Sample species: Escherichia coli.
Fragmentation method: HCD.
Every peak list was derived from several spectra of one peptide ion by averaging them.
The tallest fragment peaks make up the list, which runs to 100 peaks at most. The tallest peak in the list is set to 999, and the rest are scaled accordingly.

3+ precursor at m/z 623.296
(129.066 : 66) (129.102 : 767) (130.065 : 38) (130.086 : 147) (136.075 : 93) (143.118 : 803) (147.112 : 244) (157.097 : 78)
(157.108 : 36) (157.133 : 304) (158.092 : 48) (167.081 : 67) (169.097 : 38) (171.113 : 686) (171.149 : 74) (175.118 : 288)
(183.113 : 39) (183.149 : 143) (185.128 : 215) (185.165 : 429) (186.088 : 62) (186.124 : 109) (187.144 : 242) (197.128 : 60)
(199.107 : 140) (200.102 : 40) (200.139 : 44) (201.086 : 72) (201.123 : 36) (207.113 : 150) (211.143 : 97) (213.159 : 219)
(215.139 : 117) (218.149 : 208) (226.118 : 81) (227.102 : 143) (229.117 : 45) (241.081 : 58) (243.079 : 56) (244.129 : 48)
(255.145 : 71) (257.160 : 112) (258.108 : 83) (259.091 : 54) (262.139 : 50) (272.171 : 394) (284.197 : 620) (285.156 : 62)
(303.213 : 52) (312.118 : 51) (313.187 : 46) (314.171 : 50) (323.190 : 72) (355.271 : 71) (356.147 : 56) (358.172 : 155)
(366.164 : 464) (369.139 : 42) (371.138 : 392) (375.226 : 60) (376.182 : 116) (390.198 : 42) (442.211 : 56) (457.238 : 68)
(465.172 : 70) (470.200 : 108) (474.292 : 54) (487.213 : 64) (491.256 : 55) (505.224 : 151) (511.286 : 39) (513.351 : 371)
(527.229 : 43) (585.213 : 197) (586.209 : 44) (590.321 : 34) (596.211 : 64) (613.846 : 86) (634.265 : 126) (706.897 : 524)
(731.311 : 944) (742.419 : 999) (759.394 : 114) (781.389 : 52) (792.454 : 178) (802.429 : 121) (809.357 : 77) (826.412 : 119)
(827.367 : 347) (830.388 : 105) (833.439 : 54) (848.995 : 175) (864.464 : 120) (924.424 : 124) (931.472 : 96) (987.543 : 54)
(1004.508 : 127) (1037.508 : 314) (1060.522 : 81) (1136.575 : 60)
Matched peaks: y1+ +K (147.112); y2+ +D (262.139); b2+ +Q(pyro)M (243.079); b3+ +Q (371.138); b4+ +V (470.200); b5+ +G (527.229); b8+ +GKD (827.367); b9+ +P (924.424); b10+ +L (1037.508); b11+ +V (1136.575); y1-H2O+ (129.102); y1-NH3+ (130.086); y2-H2O+ (244.129); b8-H2O+ (809.357); a4+ (442.211)
Best candidate: Q(pyro)MQVGGKDPLVPEEN(deam)DK (confidence 80%); Q(pyro)MQ(deam)VGGKDPLVPEENDK (confidence 10%)
Positional isomers that this scan does not fully resolve.
From protein: DNA-directed RNA polymerase subunit omega (rpoZ, P0A800)
Taxon: Escherichia coli